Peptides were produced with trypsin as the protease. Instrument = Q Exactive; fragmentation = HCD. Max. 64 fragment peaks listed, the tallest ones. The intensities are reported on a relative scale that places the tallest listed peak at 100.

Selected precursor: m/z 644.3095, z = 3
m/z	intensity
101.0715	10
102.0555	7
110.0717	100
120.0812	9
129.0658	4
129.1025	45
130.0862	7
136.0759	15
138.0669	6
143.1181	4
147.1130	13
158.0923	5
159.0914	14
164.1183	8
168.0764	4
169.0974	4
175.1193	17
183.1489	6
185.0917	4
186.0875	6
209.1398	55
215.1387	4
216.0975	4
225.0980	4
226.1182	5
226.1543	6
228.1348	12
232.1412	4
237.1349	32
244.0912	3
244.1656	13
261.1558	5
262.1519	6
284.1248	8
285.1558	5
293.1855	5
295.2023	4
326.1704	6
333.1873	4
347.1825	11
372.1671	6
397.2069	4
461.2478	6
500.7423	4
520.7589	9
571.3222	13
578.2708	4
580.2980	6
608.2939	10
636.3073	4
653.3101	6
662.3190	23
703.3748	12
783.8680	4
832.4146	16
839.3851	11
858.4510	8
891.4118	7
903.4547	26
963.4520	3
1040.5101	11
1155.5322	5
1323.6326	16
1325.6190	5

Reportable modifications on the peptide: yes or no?
Yes, glutarylation on K12.

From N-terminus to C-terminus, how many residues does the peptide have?
Length: 16 residues.

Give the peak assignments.
175.1193: y1+ +R; 262.1519: y2+ +S; 333.1873: y3+ +A; 461.2478: y4+ +Q; 703.3748: y5+ +K(+114.03); 832.4146: y6+ +E; 903.4547: y7+ +A; 1040.5101: y8+ +H; 520.7589: y8++; 1155.5322: y9+ +D; 578.2708: y9++; 1323.6326: y11+ +PA; 662.3190: y11++; 783.8680: y13++ +GW; 237.1349: b2+ +HV; 608.2939: b5+ +QGW; 891.4118: b8+ +PAD; 158.0923: y1-NH3+; 653.3101: y11-H2O++; 839.3851: y14-NH3++; 347.1825: b3-H2O+; 209.1398: a2+; 580.2980: a5+; 169.0974: internal PA; 186.0875: internal QG; 228.1348: internal VQ; 284.1248: internal PAD; 285.1558: internal VQG; 372.1671: internal QGW; 101.0715: immonium Q; 102.0555: immonium E; 110.0717: immonium H; 159.0914: immonium W

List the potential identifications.
HVQGWPADHAEK(+114.03)QASR
Probability correct: 90%
Alternative assignments: n/a

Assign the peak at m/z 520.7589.
For m/z 520.7589, the assignment is y8++: the last 8 residues (HAEKQASR), charge 2+.